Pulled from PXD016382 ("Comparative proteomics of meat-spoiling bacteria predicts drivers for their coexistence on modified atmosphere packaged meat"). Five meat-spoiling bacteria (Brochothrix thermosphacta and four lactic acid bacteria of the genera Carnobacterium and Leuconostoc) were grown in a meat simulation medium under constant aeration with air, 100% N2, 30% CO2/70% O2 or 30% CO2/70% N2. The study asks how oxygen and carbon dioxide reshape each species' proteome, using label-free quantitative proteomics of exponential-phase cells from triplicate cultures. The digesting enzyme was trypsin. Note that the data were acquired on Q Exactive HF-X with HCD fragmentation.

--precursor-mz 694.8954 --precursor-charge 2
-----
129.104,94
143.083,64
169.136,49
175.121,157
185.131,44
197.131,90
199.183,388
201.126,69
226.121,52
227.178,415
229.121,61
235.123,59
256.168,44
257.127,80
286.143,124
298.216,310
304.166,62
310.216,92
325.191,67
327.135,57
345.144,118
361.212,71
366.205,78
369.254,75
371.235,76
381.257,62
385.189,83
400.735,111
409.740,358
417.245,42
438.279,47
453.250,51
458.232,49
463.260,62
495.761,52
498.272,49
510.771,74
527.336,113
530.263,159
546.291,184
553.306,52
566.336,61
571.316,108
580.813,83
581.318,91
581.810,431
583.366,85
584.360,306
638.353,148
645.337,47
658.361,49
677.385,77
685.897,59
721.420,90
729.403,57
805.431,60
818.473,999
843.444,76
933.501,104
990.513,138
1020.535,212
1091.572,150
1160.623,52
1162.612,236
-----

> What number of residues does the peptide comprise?
It contains 14 residues.

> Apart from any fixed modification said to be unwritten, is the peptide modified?
No reportable modification.

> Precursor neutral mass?
In daltons, 1387.776, from (m/z − 1.00728) × 2.

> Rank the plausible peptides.
LLAASDPHGPAALR (0.99)

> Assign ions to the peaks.
143.083 internal AA, 175.121 y1+, 185.131 internal LA, 199.183 a2+, 226.121 internal GPA, 227.178 b2+, 235.123 internal PH, 256.168 internal LAA, 298.216 b3+, 345.144 internal AASD, 361.212 y7++, 369.254 b4+, 409.740 y8++, 438.279 b5-H2O+, 510.771 y10++, 527.336 y5+, 546.291 y11++, 553.306 b6-H2O+, 571.316 b6+, 581.810 y12++, 584.360 y6+, 638.353 y13++, 721.420 y7+, 805.431 b8+, 818.473 y8+, 933.501 y9+, 1020.535 y10+, 1091.572 y11+, 1162.612 y12+

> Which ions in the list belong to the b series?
b2, b3, b4, b6 and b8.

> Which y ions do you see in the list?
y1, y5, y6, y7, y8, y9, y10, y11, y12 and y13.